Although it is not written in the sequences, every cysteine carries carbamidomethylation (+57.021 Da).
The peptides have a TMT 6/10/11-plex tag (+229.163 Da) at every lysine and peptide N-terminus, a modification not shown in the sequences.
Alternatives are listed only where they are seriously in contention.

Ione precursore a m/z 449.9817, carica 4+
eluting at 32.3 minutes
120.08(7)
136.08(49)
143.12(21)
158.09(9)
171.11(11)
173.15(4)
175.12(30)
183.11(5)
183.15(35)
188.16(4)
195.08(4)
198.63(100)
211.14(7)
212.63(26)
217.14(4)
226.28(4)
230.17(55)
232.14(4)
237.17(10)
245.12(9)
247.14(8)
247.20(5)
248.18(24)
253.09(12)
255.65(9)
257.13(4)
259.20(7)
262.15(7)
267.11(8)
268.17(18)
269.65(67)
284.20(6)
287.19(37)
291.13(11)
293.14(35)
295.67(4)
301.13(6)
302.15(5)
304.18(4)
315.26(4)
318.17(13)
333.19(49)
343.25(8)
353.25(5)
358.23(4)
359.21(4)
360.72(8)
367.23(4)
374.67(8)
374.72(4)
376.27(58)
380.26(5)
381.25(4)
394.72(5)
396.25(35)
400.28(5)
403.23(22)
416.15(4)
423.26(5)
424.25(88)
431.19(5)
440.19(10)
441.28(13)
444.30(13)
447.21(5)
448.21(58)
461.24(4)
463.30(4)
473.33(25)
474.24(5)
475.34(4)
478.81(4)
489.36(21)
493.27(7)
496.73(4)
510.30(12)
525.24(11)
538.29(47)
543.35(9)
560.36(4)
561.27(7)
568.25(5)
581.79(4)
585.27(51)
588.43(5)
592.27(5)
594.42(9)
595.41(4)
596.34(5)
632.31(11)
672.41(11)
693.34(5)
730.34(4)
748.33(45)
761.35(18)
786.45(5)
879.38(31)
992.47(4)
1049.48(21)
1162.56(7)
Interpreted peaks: [(136.08, "imm(Y)"), (143.12, "int(LG-CO)"), (158.09, "y1-NH3"), (171.11, "int(LG)"), (175.12, "y1"), (183.15, "int(PL-CO)"), (211.14, "int(PL)"), (212.63, "b2 2+"), (230.17, "whole tag"), (245.12, "y2-NH3"), (253.09, "int(HD)"), (259.20, "a1"), (262.15, "y2"), (268.17, "int(PLG)"), (269.65, "b3 2+"), (284.20, "int(LGL)"), (287.19, "b1"), (293.14, "y5 2+"), (301.13, "int(YH)"), (302.15, "int(GLM)"), (318.17, "b4 2+"), (333.19, "y3"), (374.67, "y6 2+"), (374.72, "b5 2+"), (394.72, "b6-NH3 2+"), (396.25, "a2"), (403.23, "b6 2+"), (416.15, "int(YHD)"), (424.25, "b2"), (431.19, "y4-NH3"), (440.19, "y7 2+"), (448.21, "y4"), (496.73, "y8 2+"), (510.30, "a3"), (525.24, "y9 2+"), (538.29, "b3"), (568.25, "y5-NH3"), (581.79, "y10 2+"), (585.27, "y5"), (748.33, "y6"), (879.38, "y7"), (992.47, "y8"), (1049.48, "y9"), (1162.56, "y10")]
Putative IDs:
1. GHNPLGLMYHDASR (secure, 99%)
Monoisotopic mass: 1795.8991 Da | Precursor mass error: -0.8 ppm | Share of listed intensity explained: 65% | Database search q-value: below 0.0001 | Taxon: Homo sapiens | Neutral mass: 1795.898 Da | Order not shown by the fragments: none

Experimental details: The sample was obtained from Homo sapiens. The sample: strain: SaOS-2; material: osteosarcoma cells; tmt mix: MST4 overexpression and empty vector control, three replicates each. Proteins were subjected to digestion with trypsin. Note that the data were acquired on Orbitrap Fusion with HCD fragmentation.